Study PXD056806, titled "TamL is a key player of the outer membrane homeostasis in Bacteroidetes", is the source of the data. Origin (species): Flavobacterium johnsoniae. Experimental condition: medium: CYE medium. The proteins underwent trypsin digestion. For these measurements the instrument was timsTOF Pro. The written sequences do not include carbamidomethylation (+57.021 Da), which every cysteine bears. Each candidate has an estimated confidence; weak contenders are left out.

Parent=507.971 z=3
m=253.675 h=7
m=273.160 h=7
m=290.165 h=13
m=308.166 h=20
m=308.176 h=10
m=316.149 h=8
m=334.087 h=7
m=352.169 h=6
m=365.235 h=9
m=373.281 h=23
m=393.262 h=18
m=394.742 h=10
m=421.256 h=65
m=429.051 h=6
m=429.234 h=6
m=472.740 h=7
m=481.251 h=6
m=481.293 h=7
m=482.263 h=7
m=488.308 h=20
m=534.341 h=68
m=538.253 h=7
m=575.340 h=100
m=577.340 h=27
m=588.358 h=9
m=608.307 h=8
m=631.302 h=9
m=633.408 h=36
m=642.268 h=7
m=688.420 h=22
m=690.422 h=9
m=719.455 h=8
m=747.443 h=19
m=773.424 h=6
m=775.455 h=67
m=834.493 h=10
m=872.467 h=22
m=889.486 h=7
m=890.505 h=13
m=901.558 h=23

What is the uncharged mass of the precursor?
1520.891 Da, calculated as (m/z − 1.00728) × 3.

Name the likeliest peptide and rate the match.
AVHLIVNSLSDLLK [99%]

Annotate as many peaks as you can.
290.17 (b3-H2O) | 308.18 (b3) | 316.15 (int LSD) | 373.28 (y3) | 393.26 (a4) | 421.26 (b4) | 429.23 (int LSDL) | 488.31 (y4) | 534.34 (b5) | 575.34 (y5) | 633.41 (b6) | 688.42 (y6) | 719.46 (a7) | 747.44 (b7) | 775.46 (y7) | 834.49 (b8) | 872.47 (y8-NH3)

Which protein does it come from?
Starvation-inducible DNA-binding protein (SAMN05444388_102322, A0A1M5J1B0), residues 103 to 116.

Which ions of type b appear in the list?
b3, b4, b5, b6, b7 and b8.

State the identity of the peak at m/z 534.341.
Assignment for m/z 534.341: b5, i.e. the first 5 residues (AVHLI), charge 1+.

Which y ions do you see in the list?
y3, y4, y5, y6 and y7.